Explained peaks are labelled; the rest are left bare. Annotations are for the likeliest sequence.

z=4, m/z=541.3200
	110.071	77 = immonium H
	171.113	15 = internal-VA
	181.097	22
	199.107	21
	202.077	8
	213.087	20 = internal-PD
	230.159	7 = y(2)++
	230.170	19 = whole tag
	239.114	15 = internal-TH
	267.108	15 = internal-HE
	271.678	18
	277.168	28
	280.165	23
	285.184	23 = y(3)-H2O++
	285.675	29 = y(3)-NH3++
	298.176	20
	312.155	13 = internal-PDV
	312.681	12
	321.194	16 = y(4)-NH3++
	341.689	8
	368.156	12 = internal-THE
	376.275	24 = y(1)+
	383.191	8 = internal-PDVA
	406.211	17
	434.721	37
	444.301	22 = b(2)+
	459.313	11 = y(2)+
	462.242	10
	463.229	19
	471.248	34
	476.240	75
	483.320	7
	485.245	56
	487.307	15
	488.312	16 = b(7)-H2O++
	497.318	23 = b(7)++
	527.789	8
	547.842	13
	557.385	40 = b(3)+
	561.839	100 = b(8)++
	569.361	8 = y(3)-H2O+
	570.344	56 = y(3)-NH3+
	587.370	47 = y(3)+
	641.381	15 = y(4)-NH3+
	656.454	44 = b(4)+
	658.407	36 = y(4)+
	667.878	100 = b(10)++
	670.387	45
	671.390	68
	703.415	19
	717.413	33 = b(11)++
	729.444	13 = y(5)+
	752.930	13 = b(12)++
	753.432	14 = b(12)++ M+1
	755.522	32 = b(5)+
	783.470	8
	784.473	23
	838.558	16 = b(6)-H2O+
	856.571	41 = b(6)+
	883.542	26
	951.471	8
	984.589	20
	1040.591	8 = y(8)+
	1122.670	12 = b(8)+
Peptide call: [+229.1629]-TIIVVTHEPDVAAQT[-18.0106]K[+229.1629] (prob. 0.90)
Calculated mass: 2161.2512 Da; Precursor mass error: -0.2 ppm; Bonds covered: 13 of 15; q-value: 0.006; Precursor neutral mass: 2161.251 Da

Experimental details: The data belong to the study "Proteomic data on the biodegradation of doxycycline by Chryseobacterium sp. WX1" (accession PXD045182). Sampled organism(s): Chryseobacterium sp. P567. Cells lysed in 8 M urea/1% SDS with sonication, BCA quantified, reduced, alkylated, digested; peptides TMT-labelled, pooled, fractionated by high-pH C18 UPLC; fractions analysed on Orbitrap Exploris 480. Sample conditions: strain: WX1; material: cells; time: 24 h; medium: doxycycline degradation medium. Proteins were cut into peptides with trypsin. Instrument: Orbitrap Exploris 480, HCD.